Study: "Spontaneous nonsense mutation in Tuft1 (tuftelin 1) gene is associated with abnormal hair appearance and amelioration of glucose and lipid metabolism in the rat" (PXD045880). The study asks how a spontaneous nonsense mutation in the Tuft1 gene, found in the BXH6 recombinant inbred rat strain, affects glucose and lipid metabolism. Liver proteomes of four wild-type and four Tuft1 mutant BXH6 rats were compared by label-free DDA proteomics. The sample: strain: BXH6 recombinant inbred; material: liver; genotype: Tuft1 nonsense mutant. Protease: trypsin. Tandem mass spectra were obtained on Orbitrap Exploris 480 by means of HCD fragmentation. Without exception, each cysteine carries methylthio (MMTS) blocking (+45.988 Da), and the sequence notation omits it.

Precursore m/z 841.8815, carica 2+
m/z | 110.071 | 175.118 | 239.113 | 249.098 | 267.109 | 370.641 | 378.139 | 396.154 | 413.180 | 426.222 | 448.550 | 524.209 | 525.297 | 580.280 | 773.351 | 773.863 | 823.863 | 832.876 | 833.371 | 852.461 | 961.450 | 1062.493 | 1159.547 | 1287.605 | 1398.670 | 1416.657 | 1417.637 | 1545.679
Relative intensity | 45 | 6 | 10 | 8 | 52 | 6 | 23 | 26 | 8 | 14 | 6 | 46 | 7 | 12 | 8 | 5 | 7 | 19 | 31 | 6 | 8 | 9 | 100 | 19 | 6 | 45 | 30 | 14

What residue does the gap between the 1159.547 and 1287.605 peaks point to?
For a gap of 128.058, the match is glutamine (Q), with residue mass 128.059.

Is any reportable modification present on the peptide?
No, none to report.

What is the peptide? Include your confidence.
1) HEEQPTSGYEVHNR (prob. 99%)

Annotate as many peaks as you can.
imm H = 110.071; y1 = 175.118; a2 = 239.113; b2-H2O = 249.098; b2 = 267.109; b3-H2O = 378.139; b3 = 396.154; y3 = 426.222; b4 = 524.209; y4 = 525.297; y10++ = 580.280; y13++ = 773.351; prec-H2O++ = 832.876; prec-NH3++ = 833.371; y8 = 961.450; y9 = 1062.493; y10 = 1159.547; y11 = 1287.605; y12 = 1416.657; y13 = 1545.679